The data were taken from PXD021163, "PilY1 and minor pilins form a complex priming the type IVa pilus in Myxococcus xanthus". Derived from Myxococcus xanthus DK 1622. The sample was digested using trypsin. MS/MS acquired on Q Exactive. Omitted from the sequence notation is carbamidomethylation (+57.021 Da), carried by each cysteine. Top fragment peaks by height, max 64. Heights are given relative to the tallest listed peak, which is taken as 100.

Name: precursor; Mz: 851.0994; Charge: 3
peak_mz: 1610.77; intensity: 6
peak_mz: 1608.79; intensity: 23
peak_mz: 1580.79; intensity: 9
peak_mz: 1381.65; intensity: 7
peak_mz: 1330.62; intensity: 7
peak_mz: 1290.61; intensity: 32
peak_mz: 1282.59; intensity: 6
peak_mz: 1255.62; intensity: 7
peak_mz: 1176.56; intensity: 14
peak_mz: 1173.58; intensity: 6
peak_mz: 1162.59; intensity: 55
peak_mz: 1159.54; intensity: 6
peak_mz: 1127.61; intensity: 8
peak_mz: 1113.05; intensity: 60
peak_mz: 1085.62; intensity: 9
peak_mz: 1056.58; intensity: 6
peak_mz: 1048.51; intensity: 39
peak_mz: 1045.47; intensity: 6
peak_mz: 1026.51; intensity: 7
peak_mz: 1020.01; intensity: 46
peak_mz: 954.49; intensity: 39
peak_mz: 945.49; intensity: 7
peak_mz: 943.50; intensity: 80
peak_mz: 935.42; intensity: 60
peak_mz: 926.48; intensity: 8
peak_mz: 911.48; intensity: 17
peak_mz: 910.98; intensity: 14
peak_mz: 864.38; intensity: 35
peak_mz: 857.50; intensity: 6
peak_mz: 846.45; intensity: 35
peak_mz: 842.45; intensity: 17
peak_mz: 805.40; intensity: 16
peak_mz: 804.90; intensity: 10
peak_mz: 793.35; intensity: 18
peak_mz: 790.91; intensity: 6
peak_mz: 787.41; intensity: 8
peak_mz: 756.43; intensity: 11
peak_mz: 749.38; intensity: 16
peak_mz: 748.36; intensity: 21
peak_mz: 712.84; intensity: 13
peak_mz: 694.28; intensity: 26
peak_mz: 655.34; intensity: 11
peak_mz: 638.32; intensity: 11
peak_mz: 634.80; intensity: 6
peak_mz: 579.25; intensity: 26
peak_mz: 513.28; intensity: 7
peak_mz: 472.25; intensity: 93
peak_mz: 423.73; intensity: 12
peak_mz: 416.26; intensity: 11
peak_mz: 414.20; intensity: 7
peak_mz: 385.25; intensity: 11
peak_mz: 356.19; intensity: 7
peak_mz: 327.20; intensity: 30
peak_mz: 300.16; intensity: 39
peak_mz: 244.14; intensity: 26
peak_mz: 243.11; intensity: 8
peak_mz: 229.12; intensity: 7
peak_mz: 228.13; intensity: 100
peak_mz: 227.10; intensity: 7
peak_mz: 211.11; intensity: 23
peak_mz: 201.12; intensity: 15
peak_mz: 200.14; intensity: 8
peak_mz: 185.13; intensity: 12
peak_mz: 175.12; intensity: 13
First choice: VQVWMSHGDRVEALPPGFEAIGR, 99%
Modifications: none
Theoretical neutral mass: 2550.2802 Da
Mass error: -1.5 ppm
Explained intensity: 66%
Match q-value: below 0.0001
Protein: GMP synthase [glutamine-hydrolyzing] (guaA, Q1D5W6)
Protein positions: 129-151
Neutral mass: 2550.276 Da
Peak identities: 228.13 [b2], 472.25 [y9(2+)], 943.50 [y9], 1113.05 [y20(2+)], 1162.59 [y21(2+)], 1020.01 [y19(2+)], 300.16 [int VEA], 954.49 [y18(2+)], 846.45 [y8], 327.20 [b3], 211.11 [b2-NH3], 1608.79 [b14], 748.36 [b13(2+)], 911.48 [y17(2+) M+1], 842.45 [y16(2+)], 805.40 [b14(2+) M+1], 201.12 [int VE-CO], 910.98 [y17(2+)], 175.12 [y1], 712.84 [b12(2+)], 423.73 [y8(2+)], 185.13 [int AL], 756.43 [y14(2+)], 416.26 [y4], 804.90 [b14(2+)], 1580.79 [a14], 926.48 [y9-NH3], 1127.61 [y11], 200.14 [a2], 945.49 [y18-H2O(2+)], 513.28 [b4], 229.12 [int VE], 1056.58 [y10]